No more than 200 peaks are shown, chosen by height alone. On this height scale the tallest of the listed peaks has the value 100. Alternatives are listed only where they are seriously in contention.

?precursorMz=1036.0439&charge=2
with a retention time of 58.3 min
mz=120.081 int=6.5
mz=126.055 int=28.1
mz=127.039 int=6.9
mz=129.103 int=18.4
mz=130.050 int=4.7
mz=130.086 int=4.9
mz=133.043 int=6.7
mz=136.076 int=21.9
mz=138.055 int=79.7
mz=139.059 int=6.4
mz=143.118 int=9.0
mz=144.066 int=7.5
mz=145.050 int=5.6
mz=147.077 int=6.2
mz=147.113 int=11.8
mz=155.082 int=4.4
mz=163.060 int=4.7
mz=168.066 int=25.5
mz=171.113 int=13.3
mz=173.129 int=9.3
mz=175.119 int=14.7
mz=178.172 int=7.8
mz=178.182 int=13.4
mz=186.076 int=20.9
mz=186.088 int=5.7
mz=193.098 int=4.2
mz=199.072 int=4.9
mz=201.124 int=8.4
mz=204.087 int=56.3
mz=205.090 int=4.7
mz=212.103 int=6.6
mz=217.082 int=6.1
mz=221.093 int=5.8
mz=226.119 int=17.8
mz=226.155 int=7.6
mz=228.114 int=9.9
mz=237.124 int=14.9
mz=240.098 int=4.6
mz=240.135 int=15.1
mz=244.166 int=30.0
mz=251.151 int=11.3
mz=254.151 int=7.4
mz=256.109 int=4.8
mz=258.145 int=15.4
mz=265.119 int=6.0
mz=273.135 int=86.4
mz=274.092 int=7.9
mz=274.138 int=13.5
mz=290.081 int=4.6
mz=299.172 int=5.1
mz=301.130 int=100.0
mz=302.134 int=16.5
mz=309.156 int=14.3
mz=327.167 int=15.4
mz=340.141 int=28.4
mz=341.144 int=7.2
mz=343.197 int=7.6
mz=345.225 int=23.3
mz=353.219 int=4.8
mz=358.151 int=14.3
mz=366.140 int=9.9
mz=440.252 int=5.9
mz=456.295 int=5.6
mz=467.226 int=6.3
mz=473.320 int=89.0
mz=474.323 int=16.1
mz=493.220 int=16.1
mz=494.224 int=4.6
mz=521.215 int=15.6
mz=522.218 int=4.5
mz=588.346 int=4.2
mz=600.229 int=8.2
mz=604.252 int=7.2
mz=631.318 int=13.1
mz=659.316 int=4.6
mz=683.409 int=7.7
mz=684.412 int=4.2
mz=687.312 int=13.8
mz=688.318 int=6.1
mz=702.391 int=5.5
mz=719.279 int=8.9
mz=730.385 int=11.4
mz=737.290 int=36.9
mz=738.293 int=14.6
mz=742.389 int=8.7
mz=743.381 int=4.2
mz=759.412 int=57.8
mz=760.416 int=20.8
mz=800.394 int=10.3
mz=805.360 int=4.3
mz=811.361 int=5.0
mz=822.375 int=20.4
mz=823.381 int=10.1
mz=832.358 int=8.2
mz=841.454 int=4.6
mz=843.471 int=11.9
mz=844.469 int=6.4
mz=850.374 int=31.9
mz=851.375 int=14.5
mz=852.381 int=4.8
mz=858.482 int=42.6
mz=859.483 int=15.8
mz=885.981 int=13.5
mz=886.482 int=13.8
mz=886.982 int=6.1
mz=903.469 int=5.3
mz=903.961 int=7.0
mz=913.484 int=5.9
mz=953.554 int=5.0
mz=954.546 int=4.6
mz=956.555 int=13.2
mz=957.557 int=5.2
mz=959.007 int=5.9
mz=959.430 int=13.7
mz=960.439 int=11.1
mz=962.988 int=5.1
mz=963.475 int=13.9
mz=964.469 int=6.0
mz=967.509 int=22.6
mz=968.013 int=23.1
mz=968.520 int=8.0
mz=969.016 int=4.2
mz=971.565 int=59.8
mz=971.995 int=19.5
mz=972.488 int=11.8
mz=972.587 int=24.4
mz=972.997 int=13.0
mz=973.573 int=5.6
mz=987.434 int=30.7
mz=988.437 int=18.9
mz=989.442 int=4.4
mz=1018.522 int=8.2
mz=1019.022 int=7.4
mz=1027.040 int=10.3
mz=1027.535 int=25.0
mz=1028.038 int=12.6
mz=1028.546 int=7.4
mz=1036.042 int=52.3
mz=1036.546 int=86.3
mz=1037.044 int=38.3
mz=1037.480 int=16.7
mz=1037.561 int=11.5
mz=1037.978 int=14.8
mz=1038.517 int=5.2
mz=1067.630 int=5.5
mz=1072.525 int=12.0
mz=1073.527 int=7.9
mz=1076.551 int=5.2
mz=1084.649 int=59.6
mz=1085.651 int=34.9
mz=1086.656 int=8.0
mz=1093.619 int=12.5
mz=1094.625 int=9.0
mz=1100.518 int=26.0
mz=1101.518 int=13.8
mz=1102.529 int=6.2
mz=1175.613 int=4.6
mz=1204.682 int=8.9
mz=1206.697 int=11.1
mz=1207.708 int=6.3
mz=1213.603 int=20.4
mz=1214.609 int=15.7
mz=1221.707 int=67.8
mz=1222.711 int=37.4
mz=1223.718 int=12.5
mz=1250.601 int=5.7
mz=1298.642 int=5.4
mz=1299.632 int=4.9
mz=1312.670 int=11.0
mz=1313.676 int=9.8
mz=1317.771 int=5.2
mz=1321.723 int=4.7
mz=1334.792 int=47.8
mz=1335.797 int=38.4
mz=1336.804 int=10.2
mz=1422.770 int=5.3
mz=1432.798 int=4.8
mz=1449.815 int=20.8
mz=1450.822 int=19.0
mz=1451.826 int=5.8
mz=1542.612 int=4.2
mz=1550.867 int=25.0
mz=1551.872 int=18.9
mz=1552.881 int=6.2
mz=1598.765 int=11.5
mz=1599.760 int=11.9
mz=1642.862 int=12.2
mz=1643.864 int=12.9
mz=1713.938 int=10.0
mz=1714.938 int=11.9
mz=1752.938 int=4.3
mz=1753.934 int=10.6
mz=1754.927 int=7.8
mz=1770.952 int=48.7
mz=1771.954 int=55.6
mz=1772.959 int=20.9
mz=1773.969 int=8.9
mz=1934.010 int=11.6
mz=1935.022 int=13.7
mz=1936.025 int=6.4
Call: unknown
Precursor neutral mass: 2070.073 Da

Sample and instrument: The digesting enzyme was trypsin. These are HCD spectra acquired on Orbitrap Fusion Lumos.